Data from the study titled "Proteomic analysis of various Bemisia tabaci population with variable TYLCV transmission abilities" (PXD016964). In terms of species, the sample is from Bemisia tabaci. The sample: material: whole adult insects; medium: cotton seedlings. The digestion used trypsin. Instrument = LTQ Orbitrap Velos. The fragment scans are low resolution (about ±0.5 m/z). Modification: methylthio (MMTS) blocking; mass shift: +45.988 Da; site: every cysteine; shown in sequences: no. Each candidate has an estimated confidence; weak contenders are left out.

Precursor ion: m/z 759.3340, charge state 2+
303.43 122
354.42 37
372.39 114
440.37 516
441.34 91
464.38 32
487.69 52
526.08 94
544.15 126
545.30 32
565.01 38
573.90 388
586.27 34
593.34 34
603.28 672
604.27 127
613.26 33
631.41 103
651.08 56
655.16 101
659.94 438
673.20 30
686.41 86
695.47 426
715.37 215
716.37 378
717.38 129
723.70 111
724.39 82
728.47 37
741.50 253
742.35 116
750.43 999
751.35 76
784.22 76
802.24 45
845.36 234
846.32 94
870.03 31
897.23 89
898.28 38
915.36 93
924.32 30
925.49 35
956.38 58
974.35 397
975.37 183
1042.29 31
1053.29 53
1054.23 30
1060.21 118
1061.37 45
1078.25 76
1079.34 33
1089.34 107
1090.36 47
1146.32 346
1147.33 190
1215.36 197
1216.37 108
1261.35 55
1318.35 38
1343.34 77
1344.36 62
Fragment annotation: y3 440.37; y3 M+1 441.34; y7 2+ 487.69; b7-H2O 526.08; b7 544.15; y9 2+ 573.90; y4-NH3 586.27; y4 603.28; y4 M+1 604.27; y10 2+ 631.41; b8-H2O 655.16; y11 2+ 659.94; b8 673.20; y12-H2O 2+ 686.41; y12 2+ 695.47; y5 716.37; y5 M+1 717.38; y13 2+ 723.70; p-H2O 2+ 750.43; b9-H2O 784.22; b9 802.24; y6 845.36; y6 M+1 846.32; b10-H2O 897.23; b10-H2O M+1 898.28; b10 915.36; y7-H2O 956.38; y7 974.35; y7 M+1 975.37; b11 1078.25; b11 M+1 1079.34; y8 1089.34; y8 M+1 1090.36; y9 1146.32; y9 M+1 1147.33; b12 1215.36; b12 M+1 1216.37; y10 1261.35; y11 1318.35; b13 1343.34; b13 M+1 1344.36
Top hit: AGAGDGDEELYHQR (0.99)
PTMs: none
Elemental formula: C62H92N20O25
Calculated monoisotopic mass: 1516.6542 Da
Mass error: -0.5 ppm
Share of listed intensity explained: 82%
Bonds covered: 13 of 13
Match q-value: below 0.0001
Protein's organism: Bemisia tabaci
Neutral mass: 1516.653 Da